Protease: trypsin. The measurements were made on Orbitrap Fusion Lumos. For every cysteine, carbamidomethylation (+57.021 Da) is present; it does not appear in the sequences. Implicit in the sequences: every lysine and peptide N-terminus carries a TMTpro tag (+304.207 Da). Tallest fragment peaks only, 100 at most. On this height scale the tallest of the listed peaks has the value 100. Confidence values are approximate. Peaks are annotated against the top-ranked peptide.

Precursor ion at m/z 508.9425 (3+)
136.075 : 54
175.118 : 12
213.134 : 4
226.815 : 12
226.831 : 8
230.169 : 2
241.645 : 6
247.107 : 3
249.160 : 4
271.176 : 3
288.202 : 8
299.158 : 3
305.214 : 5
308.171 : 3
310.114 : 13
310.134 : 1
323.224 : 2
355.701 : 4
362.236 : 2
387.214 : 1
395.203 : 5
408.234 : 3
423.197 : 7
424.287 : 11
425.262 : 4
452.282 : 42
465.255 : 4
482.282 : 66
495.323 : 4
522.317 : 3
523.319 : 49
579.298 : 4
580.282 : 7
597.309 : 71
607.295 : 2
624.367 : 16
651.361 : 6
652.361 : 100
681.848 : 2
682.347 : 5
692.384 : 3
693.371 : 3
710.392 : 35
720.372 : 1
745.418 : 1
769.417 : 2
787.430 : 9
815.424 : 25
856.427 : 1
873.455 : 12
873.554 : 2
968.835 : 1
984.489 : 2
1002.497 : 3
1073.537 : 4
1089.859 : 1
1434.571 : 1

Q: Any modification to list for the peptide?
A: No, there is none to report.

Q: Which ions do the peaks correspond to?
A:
136.075 → imm Y
175.118 → y1
213.134 → y3++
241.645 → y4++
271.176 → y2-NH3
288.202 → y2
299.158 → y5++
305.214 → tag ion
308.171 → internal GHI
310.114 → internal DGH
355.701 → y6++
408.234 → y3-NH3
423.197 → internal LDGH
424.287 → a1
425.262 → y3
452.282 → b1
465.255 → y4-NH3
482.282 → y4
495.323 → a2
523.319 → b2
579.298 → y5-H2O
580.282 → y5-NH3
597.309 → y5
624.367 → a3
652.361 → b3
692.384 → y6-H2O
693.371 → y6-NH3
710.392 → y6
787.430 → a4
815.424 → b4
856.427 → y7-NH3
873.455 → y7
984.489 → y8-H2O
1002.497 → y8
1073.537 → y9

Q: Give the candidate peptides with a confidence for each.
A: FAEYLDGHIR
P(correct): 0.99